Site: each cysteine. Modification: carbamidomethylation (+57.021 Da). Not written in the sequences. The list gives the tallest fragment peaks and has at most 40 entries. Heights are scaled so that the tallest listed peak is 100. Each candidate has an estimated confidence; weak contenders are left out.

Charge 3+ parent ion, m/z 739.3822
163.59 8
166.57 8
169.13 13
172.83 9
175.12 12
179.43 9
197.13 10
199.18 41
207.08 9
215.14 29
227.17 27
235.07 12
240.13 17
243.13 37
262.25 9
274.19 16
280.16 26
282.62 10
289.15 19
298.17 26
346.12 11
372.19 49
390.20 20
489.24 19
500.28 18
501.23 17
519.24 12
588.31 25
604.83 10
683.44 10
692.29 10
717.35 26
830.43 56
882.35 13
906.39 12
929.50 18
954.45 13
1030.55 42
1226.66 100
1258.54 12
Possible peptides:
* [Formyl]-IFTEDGVSIPVTVIEVEANR | 90%
Modifications: formylation on the N-terminus
Molecular formula: C98H158N24O34
Theoretical neutral mass: 2215.1372 Da
Explained intensity: 69%
Bonds covered: 11 of 19
Measured neutral mass: 2215.125 Da
Annotation:
m/z 1226.66: y11
m/z 830.43: y7
m/z 372.19: b3-H2O
m/z 1030.55: y9
m/z 243.13: internal IE
m/z 215.14: internal IE-CO
m/z 717.35: y6
m/z 280.16: internal SIP-H2O
m/z 298.17: internal SIP
m/z 588.31: y5
m/z 390.20: b3
m/z 289.15: b2
m/z 489.24: y4
m/z 929.50: y8
m/z 501.23: b4-H2O
m/z 169.13: internal PV-CO
m/z 519.24: b4
m/z 175.12: y1
m/z 346.12: internal TED
m/z 604.83: y11-H2O++
m/z 197.13: internal PV

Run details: The peptides result from digestion with trypsin. Acquisition: HCD on Orbitrap Fusion Lumos.